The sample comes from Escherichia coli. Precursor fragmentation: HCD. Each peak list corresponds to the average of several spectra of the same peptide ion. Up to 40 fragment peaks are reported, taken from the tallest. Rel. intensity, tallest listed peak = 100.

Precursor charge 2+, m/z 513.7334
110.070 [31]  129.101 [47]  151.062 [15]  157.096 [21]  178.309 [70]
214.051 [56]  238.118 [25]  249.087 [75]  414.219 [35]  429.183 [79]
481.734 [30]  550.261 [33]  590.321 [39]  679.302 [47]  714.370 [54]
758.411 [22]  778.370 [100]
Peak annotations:
ion	m/z
y5	550.261
y6 +E	679.302
y7 +V	778.370
b2 +TM[Oxidation]	249.087
y1-18	129.101
y7-64	714.370
precursor-64^2	481.734
Leading candidate: TM[Oxidation]VEAM[Oxidation]QGK (confidence 0.90)
Formula: C40H71N11O16S2; Matched intensity: 49%; Protein match: Periplasmic beta-glucosidase (bglX, P33363); Protein positions: 187-195